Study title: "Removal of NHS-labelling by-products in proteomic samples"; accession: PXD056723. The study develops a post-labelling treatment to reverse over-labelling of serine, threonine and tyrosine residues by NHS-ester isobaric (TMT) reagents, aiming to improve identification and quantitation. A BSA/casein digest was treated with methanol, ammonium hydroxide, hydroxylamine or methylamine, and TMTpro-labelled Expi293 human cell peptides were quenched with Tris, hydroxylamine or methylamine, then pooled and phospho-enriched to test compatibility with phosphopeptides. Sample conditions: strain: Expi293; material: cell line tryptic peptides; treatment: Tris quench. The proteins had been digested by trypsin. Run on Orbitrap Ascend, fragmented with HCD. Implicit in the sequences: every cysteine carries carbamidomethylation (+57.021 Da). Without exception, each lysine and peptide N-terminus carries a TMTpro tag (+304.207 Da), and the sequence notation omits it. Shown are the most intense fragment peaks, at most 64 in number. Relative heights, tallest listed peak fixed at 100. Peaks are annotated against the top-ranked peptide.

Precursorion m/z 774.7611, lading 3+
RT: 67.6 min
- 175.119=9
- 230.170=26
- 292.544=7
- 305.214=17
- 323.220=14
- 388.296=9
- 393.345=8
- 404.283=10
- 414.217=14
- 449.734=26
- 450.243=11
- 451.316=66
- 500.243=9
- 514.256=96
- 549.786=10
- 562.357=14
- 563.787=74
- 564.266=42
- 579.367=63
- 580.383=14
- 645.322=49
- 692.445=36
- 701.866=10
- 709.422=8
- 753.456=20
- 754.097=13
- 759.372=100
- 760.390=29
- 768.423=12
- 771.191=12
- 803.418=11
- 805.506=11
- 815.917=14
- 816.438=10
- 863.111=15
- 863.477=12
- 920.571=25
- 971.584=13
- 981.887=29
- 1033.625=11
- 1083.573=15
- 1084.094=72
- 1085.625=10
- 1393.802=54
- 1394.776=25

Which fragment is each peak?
[(451.316, "y1"), (579.367, "y2"), (692.445, "y3"), (920.571, "y5"), (404.283, "b1"), (414.217, "b6^2"), (449.734, "b7^2"), (514.256, "b8^2"), (563.787, "b9^2"), (645.322, "b10^2"), (701.866, "b11^2"), (759.372, "b12^2"), (815.917, "b13^2"), (562.357, "y2-17"), (768.423, "y11-17^2"), (305.214, "intact tag")]

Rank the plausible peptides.
* VHGGDGAEVYIDLLQK	almost certain

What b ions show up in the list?
b1, b6, b7, b8, b9, b10, b11, b12 and b13.